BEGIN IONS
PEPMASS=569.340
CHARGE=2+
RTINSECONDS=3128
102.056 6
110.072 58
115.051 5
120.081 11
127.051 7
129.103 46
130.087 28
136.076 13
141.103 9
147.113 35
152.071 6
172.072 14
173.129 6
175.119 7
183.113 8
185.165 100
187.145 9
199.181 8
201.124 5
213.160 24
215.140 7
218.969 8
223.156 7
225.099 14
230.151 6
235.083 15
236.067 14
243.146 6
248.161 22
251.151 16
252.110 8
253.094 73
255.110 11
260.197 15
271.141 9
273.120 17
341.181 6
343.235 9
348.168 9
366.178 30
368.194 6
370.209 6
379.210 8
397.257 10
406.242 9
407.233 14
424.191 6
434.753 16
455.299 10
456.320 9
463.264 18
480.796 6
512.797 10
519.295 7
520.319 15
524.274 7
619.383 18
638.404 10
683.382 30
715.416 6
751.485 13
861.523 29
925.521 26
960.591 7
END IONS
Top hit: LVK[GG]YLM[Oxidation]LK (prob. 0.75); or LVK[GG]YLM[Oxidation]IK (prob. 0.25)
Measured neutral mass: 1136.665 Da
Peak labels, assuming the first: y1-H2O = 129.103 | y1-NH3 = 130.087 | imm Y = 136.076 | y1 = 147.113 | a2 = 185.165 | b2 = 213.160 | y2 = 260.197 | y3-CH4SO = 343.235 | y3 = 407.233 | YLM[Oxidation] internal = 424.191 | b3 = 455.299 | y4-CH4SO = 456.320 | y6++ = 463.264 | y7-CH4SO++ = 480.796 | y7++ = 512.797 | K[GG]YL internal = 519.295 | y4 = 520.319 | y5-CH4SO = 619.383 | y5 = 683.382 | y6-CH4SO = 861.523 | y6 = 925.521 | y7-CH4SO = 960.591

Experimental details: The biological material was derived from Homo sapiens. Sample details: strain: U2OS; material: cells; treatment: MG132 (proteasome inhibitor); dose: 10 µM; time: 4 h; medium: DMEM with 10% fetal bovine serum; extract: diGly (K-ε-GG) antibody enrichment; fraction: pool P2. Cleavage enzyme: trypsin. The spectra come from Q Exactive, and fragmentation was by HCD.